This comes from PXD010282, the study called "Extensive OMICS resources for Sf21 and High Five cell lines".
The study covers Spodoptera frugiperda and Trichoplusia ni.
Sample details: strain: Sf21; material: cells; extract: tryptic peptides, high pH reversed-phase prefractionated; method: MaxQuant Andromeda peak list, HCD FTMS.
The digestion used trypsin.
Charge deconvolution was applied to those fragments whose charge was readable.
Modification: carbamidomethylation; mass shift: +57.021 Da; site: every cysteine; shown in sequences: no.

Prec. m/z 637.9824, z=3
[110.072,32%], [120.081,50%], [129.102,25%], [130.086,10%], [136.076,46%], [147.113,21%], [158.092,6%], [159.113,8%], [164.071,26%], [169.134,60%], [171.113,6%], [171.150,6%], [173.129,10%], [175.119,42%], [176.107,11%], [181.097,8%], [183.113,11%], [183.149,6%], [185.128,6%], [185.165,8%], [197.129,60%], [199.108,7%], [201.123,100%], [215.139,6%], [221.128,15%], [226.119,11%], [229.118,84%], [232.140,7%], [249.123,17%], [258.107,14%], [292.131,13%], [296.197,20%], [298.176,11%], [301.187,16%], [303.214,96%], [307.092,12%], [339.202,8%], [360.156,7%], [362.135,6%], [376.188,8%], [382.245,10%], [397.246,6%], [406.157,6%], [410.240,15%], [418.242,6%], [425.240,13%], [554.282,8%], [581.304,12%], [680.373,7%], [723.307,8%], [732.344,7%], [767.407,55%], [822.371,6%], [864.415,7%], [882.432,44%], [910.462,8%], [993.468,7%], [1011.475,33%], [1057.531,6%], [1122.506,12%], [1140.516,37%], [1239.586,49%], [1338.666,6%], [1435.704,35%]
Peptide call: VEFTPVVEEN(deam)SVYDKR, 0.99
PTMs: deamidation on N10; Elemental formula: C85H130N20O30; Calculated monoisotopic mass: 1910.9262 Da; Matched intensity: 74%; Bond coverage: 14 of 15; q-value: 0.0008; Order not fixed by the main ion series: V1-E2
Ion assignments:
ion	m/z
a2	201.123
y2	303.214
b2	229.118
internal PV	197.129
internal PV-CO	169.134
y6	767.407
Imm-F	120.081
y10	1239.586
Imm-Y	136.076
y7	882.432
y1	175.119
y9	1140.516
y12	1435.704
y8	1011.475
internal PVV	296.197
internal FT	249.123
internal FT-CO	221.128
internal PVVE	425.240
y9-H2O	1122.506
y4	581.304
internal TPV	298.176
internal TP-H2O	181.097
b3	376.188
internal PVVEE	554.282
y8-H2O	993.468
internal TP	199.108
y5	680.373
y7-H2O	864.415
y11	1338.666
y3	418.242
internal TP-CO	171.113
y1-NH3	158.092
internal TPVV	397.246